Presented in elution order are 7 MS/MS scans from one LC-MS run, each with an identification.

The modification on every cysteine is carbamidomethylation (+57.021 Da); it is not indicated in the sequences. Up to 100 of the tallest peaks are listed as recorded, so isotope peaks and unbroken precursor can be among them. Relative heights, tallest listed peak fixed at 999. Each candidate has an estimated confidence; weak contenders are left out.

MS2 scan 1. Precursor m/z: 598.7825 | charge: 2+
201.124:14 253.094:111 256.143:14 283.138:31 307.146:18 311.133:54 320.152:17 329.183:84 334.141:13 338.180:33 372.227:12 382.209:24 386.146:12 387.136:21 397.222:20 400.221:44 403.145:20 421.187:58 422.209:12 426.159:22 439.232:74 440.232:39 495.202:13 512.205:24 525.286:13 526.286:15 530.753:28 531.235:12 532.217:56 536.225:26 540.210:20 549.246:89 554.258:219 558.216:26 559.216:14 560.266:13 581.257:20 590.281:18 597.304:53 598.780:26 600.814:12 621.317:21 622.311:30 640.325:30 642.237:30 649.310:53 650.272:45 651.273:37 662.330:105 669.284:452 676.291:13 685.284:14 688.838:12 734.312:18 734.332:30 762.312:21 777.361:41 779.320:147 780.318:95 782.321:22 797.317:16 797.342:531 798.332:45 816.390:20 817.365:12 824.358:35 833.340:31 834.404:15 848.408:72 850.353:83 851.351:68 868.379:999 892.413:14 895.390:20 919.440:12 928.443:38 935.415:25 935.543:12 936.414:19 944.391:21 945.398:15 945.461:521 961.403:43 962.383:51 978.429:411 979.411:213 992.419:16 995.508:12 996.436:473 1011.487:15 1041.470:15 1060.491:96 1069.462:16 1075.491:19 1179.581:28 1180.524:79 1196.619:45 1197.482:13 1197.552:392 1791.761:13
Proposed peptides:
1. SLQAQDDTYR (99%)
Calculated mass: 1195.5469 Da
Matched intensity: 51%
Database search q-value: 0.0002
Stretches of unproven order: S1-L2, Y9-R10
Fragment matches:
| m/z | ion |
|---|---|
| 338.180 | y2+ |
| 439.232 | y3+ |
| 554.258 | y4+ |
| 669.284 | y5+ |
| 797.342 | y6+ |
| 868.379 | y7+ |
| 996.436 | y8+ |
| 201.124 | b2+ |
| 329.183 | b3+ |
| 400.221 | b4+ |
| 422.209 | y3-NH3+ |
| 978.429 | y8-H2O+ |
| 979.411 | y8-NH3+ |
| 382.209 | b4-H2O+ |
| 372.227 | a4+ |
| 598.780 | p++ |
| 440.232 | y3+ isotope |

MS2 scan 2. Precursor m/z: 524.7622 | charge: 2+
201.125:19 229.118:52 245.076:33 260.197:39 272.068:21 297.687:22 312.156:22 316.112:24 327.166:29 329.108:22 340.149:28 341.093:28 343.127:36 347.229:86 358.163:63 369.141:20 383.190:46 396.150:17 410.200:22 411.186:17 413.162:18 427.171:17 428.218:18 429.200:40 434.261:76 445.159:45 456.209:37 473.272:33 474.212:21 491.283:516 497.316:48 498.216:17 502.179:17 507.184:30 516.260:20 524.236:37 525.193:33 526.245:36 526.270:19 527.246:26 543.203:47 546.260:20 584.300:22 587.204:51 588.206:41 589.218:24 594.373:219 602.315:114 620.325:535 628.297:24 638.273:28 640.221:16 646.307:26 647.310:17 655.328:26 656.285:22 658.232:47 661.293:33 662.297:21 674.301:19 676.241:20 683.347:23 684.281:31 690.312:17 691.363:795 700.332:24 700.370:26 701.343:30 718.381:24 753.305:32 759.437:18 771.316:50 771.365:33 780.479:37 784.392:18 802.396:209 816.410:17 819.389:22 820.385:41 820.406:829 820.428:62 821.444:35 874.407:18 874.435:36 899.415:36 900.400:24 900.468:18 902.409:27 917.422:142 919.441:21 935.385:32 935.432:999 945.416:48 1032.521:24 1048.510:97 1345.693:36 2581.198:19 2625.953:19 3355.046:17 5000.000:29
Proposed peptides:
1. LDEAEGSSLK (99%)
Calculated mass: 1047.5084 Da
Matched intensity: 69%
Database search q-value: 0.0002
Stretches of unproven order: none
Fragment matches:
| m/z | ion |
|---|---|
| 260.197 | y2+ |
| 347.229 | y3+ |
| 434.261 | y4+ |
| 491.283 | y5+ |
| 620.325 | y6+ |
| 691.363 | y7+ |
| 820.406 | y8+ |
| 935.432 | y9+ |
| 229.118 | b2+ |
| 358.163 | b3+ |
| 429.200 | b4+ |
| 902.409 | b9+ |
| 473.272 | y5-H2O+ |
| 602.315 | y6-H2O+ |
| 802.396 | y8-H2O+ |
| 917.422 | y9-H2O+ |
| 340.149 | b3-H2O+ |
| 411.186 | b4-H2O+ |
| 684.281 | b7-H2O+ |
| 771.316 | b8-H2O+ |
| 201.125 | a2+ |
| 1048.510 | p+ |
| 245.076 | internal-DE |
| 316.112 | internal-DEA |
| 445.159 | internal-DEAE |

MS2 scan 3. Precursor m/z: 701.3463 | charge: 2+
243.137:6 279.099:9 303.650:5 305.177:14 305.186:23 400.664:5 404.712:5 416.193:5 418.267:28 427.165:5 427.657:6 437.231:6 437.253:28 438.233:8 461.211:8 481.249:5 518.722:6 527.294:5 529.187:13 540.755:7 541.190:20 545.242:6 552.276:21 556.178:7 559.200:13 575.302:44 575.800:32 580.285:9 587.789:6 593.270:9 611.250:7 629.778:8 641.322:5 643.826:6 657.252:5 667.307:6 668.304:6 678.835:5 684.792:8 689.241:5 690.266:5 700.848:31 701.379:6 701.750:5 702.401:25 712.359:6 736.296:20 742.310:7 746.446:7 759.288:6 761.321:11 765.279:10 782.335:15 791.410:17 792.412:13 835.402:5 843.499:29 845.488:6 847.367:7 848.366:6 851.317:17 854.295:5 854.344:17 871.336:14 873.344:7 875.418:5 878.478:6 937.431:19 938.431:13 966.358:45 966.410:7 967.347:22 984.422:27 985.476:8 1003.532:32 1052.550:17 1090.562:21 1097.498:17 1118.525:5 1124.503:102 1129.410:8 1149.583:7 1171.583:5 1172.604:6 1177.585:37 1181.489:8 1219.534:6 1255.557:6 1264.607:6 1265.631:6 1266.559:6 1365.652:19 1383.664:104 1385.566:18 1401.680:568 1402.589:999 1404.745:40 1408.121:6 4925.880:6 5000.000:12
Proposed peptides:
1. HSSSCPTNILSAK (90%)
Calculated mass: 1400.6718 Da
Matched intensity: 30%
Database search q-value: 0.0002
Stretches of unproven order: T7-N8, S11-A12
Fragment matches:
| m/z | ion |
|---|---|
| 305.186 | y3+ |
| 418.267 | y4+ |
| 746.446 | y7+ |
| 843.499 | y8+ |
| 1003.532 | y9+ |
| 1090.562 | y10+ |
| 1177.585 | y11+ |
| 1264.607 | y12+ |
| 559.200 | b5+ |
| 871.336 | b8+ |
| 984.422 | b9+ |
| 1097.498 | b10+ |
| 1255.557 | b12+ |
| 580.285 | y11-H2O++ |
| 541.190 | b5-H2O+ |
| 427.165 | b8-H2O++ |
| 427.657 | b8-NH3++ |
| 966.410 | b9-H2O+ |
| 540.755 | b10-NH3++ |
| 1401.680 | p+ |
Likely also present: YDADRDDDYVR/2 at m/z 701.80, with b2+ 279.099, y3+ 437.253, y4+ 552.276, y5+ 667.307, b6+ 736.296, y6+ 782.335, b7+ 851.317, y7+ 938.431, y9+ 1124.503, b9+ 1129.410

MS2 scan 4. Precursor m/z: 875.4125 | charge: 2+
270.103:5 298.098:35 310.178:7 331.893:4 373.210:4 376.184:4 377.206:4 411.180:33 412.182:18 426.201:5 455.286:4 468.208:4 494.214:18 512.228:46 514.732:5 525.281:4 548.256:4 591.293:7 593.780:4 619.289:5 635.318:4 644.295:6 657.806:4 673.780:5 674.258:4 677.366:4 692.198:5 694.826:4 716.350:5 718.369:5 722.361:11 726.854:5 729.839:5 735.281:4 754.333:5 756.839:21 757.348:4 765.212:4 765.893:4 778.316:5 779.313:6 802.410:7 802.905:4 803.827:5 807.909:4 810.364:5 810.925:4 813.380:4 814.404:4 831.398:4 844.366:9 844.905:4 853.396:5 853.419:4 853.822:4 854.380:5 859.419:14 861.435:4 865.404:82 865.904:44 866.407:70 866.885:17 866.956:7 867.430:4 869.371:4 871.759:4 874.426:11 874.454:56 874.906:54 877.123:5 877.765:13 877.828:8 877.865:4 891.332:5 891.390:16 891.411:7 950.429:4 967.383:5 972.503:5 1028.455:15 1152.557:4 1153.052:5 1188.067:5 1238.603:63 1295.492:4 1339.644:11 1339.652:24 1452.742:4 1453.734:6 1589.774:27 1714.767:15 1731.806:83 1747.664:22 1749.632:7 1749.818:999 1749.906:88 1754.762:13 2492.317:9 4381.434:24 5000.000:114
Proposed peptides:
1. CHLTPLHLCAQEDR (90%)
Calculated mass: 1748.8087 Da
Matched intensity: 57%
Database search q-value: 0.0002
Stretches of unproven order: P5-L6, C9-R14
Fragment matches:
| m/z | ion |
|---|---|
| 778.316 | y6+ |
| 891.390 | y7+ |
| 1028.455 | y8+ |
| 514.732 | y8++ |
| 1238.603 | y10+ |
| 1339.644 | y11+ |
| 1452.742 | y12+ |
| 726.854 | y12++ |
| 1589.774 | y13+ |
| 298.098 | b2+ |
| 411.180 | b3+ |
| 512.228 | b4+ |
| 722.361 | b6+ |
| 859.419 | b7+ |
| 972.503 | b8+ |
| 494.214 | b4-H2O+ |
| 657.806 | b11-NH3++ |
| 270.103 | a2+ |
| 866.885 | p-NH3++ |
| 1749.818 | p+ |
| 412.182 | b3+ isotope |
| 1453.734 | y12+ isotope |

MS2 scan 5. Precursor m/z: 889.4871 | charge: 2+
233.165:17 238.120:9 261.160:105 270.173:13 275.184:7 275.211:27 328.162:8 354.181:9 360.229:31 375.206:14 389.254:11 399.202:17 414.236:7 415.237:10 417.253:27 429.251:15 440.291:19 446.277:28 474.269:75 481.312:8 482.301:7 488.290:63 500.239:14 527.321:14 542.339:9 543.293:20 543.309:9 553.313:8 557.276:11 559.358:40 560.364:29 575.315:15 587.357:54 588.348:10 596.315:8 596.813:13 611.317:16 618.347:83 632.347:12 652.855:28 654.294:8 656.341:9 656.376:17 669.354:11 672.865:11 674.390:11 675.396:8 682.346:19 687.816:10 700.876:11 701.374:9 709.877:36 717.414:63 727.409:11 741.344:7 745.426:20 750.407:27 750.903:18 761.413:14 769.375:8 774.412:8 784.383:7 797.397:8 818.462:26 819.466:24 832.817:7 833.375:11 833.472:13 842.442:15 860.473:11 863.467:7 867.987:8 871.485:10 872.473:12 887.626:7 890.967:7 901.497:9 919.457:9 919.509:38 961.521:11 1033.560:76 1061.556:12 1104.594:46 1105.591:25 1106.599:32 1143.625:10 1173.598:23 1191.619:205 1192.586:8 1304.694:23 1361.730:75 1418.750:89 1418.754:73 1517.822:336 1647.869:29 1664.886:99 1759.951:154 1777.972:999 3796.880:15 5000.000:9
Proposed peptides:
1. IFVGGLSANTTVEDVKK (99%)
Calculated mass: 1776.9622 Da
Matched intensity: 78%
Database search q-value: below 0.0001
Stretches of unproven order: E13-V15
Fragment matches:
| m/z | ion |
|---|---|
| 275.211 | y2+ |
| 618.347 | y5+ |
| 717.414 | y6+ |
| 818.462 | y7+ |
| 919.509 | y8+ |
| 1033.560 | y9+ |
| 1104.594 | y10+ |
| 1191.619 | y11+ |
| 596.315 | y11++ |
| 1304.694 | y12+ |
| 652.855 | y12++ |
| 1361.730 | y13+ |
| 1418.750 | y14+ |
| 709.877 | y14++ |
| 1517.822 | y15+ |
| 1664.886 | y16+ |
| 261.160 | b2+ |
| 360.229 | b3+ |
| 417.253 | b4+ |
| 474.269 | b5+ |
| 587.357 | b6+ |
| 674.390 | b7+ |
| 745.426 | b8+ |
| 1061.556 | b11+ |
| 901.497 | y8-H2O+ |
| 1173.598 | y11-H2O+ |
| 700.876 | y14-H2O++ |
| 750.407 | y15-H2O++ |
| 1647.869 | y16-NH3+ |
| 656.376 | b7-H2O+ |
| 727.409 | b8-H2O+ |
| 842.442 | b9-NH3+ |
| 233.165 | a2+ |
| 389.254 | a4+ |
| 446.277 | a5+ |
| 559.358 | a6+ |
| 1777.972 | p+ |
| 560.364 | a6+ isotope |
| 675.396 | b7+ isotope |
| 701.374 | y14-H2O++ isotope |
| 750.903 | y15-H2O++ isotope |
| 819.466 | y7+ isotope |
| 1105.591 | y10+ isotope |
| 1106.599 | y10+ 2nd isotope |

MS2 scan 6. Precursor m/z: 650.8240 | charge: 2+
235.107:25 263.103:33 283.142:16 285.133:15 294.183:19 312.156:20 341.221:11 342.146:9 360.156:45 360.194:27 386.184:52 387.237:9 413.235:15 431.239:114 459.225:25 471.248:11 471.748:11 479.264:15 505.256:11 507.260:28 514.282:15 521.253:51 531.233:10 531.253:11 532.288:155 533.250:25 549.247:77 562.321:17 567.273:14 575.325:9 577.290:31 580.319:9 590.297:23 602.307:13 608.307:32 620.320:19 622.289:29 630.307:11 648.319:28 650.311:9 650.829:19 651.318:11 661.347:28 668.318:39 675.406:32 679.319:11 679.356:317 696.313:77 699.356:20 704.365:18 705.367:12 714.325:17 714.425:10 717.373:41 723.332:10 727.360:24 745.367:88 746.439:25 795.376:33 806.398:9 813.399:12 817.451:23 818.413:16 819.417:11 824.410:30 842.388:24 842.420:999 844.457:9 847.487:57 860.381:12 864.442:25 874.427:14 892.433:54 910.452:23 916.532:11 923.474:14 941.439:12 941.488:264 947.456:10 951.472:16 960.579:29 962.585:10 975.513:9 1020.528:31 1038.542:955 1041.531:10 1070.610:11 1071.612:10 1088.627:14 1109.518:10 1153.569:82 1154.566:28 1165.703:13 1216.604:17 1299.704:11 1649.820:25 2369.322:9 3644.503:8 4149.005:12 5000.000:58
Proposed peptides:
1. FDPVYFTHFK (99%)
Calculated mass: 1299.6288 Da
Matched intensity: 74%
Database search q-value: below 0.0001
Stretches of unproven order: F9-K10
Fragment matches:
| m/z | ion |
|---|---|
| 294.183 | y2+ |
| 431.239 | y3+ |
| 532.288 | y4+ |
| 679.356 | y5+ |
| 842.420 | y6+ |
| 941.488 | y7+ |
| 471.248 | y7++ |
| 1038.542 | y8+ |
| 1153.569 | y9+ |
| 577.290 | y9++ |
| 263.103 | b2+ |
| 360.156 | b3+ |
| 459.225 | b4+ |
| 622.289 | b5+ |
| 514.282 | y4-H2O+ |
| 661.347 | y5-H2O+ |
| 824.410 | y6-H2O+ |
| 923.474 | y7-H2O+ |
| 1020.528 | y8-H2O+ |
| 342.146 | b3-H2O+ |
| 235.107 | a2+ |
| 285.133 | internal-HF |
| 312.156 | internal-DPV |
| 360.194 | internal-PVY |
| 386.184 | internal-FTH |
| 507.260 | internal-PVYF |
| 533.250 | internal-FTHF |
| 549.247 | internal-YFTH |
| 608.307 | internal-PVYFT |
| 745.367 | internal-PVYFTH |
| 471.748 | y7++ isotope |
| 1154.566 | y9+ isotope |

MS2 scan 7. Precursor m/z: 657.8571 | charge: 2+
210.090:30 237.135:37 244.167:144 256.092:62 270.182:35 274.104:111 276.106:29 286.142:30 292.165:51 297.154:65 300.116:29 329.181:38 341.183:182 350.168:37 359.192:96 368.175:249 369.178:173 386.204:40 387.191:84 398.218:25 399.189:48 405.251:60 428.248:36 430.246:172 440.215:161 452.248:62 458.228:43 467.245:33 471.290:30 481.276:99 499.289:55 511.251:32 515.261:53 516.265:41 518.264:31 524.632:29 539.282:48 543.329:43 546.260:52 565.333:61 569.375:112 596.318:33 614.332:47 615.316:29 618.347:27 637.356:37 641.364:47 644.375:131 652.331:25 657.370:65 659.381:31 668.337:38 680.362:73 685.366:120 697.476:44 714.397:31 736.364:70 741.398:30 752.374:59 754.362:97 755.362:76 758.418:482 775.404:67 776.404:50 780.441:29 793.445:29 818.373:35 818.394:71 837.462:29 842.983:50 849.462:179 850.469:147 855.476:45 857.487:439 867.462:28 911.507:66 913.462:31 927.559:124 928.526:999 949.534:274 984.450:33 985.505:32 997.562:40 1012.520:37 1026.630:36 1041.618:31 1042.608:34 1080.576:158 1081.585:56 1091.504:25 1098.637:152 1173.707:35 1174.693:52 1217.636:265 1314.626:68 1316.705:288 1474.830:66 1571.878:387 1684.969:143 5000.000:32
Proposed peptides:
1. ESGIAVNTLWPK (99%)
Calculated mass: 1313.6980 Da
Matched intensity: 40%
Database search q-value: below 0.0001
Stretches of unproven order: E1-S2, P11-K12
Fragment matches:
| m/z | ion |
|---|---|
| 244.167 | y2+ |
| 430.246 | y3+ |
| 543.329 | y4+ |
| 644.375 | y5+ |
| 758.418 | y6+ |
| 857.487 | y7+ |
| 928.526 | y8+ |
| 1041.618 | y9+ |
| 1098.637 | y10+ |
| 274.104 | b3+ |
| 387.191 | b4+ |
| 458.228 | b5+ |
| 741.398 | y6-NH3+ |
| 911.507 | y8-NH3+ |
| 256.092 | b3-H2O+ |
| 440.215 | b5-H2O+ |
| 539.282 | b6-H2O+ |
| 754.362 | b8-H2O+ |
| 867.462 | b9-H2O+ |
| 359.192 | a4+ |
| 329.181 | internal-NTL |
| 386.204 | internal-AVNT |
| 428.248 | internal-VNTL |
| 515.261 | internal-NTLW |
| 755.362 | b8-H2O+ isotope |
Likely also present: VHMVGIDIFTGK/2 at m/z 658.85, with b2+ 237.135, b3+ 368.175, y4+ 452.248, b4+ 467.245, y5+ 565.333, y6+ 680.362, b7+ 752.374, y7+ 793.445, y8+ 850.469, y9+ 949.534, y10+ 1080.576, y11+ 1217.636

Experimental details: This one is from Adineta vaga. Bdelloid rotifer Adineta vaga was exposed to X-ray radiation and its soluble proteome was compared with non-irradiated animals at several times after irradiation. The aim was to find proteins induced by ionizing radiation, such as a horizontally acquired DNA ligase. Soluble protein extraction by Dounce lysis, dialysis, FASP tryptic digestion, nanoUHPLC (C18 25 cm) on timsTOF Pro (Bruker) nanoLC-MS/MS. Recorded for this sample: material: whole animal soluble protein extract. The protein sample was treated with trypsin for digestion. Note that the instrument was timsTOF Pro.